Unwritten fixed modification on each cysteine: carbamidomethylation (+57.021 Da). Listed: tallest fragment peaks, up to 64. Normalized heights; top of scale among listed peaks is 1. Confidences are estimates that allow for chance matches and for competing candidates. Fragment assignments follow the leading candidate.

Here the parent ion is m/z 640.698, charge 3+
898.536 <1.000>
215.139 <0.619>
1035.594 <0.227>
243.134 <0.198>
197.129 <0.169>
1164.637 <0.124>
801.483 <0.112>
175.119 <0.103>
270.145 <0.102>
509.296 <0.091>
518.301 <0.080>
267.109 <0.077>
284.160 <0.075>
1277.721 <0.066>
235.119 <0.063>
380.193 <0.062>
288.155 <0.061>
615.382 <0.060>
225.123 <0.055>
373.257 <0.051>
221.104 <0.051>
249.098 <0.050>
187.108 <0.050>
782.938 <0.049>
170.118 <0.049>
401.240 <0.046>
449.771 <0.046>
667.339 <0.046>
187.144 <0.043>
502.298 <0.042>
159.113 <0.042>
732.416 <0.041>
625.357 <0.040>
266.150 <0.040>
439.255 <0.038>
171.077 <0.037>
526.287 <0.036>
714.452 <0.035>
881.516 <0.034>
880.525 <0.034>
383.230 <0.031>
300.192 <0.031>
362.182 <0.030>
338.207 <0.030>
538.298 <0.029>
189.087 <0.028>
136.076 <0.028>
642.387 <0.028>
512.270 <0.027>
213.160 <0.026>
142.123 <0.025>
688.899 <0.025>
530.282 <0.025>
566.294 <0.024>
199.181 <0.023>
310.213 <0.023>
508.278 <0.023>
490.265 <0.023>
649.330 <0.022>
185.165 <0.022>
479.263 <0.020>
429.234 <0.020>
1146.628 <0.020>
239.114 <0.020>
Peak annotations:
175.119: y1 +R
373.257: y3 +VV
502.298: y4 +E
615.382: y5 +L
714.452: y6 +V
801.483: y7 +S
898.536: y8 +P
449.771: y8(2+)
1035.594: y9 +H
518.301: y9(2+)
1164.637: y10 +E
1277.721: y11 +L
688.899: y12(2+) +V
732.416: y13(2+) +S
782.938: y14(2+) +T
243.134: b2 +EI
880.525: y8-H2O
881.516: y8-NH3
509.296: y9-H2O(2+)
1146.628: y10-H2O
225.123: b2-H2O
338.207: b3-H2O
439.255: b4-H2O
526.287: b5-H2O
625.357: b6-H2O
215.139: a2
159.113: internal SV-CO
171.077: internal TS-H2O
185.165: internal VL-CO
187.108: internal SV
189.087: internal TS
213.160: internal VL
235.119: internal HP
239.114: internal EH-CO
249.098: internal EH-H2O
266.150: internal PSV-H2O
267.109: internal EH
270.145: internal TSV-H2O
284.160: internal PSV
288.155: internal TSV
300.192: internal SVL
362.182: internal LEH-H2O
380.193: internal LEH
401.240: internal ITSV
429.234: internal SVLE
479.263: internal VLEH
Interpretation: EIITSVLEHPSVLEVVR - leaning; or EIITSVLEHPSVIEVVR - doubtful
Leucine and isoleucine cannot be told apart here.
Precursor neutral mass: 1919.072 Da

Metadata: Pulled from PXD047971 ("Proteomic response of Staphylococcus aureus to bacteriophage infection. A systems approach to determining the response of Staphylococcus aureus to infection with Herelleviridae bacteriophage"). Source organism: Staphylococcus aureus. Recorded for this sample: strain: SA191REV (sequence type 239); material: cells; medium: LB. Protease for the digest: trypsin. Analysis was carried out on Q Exactive HF.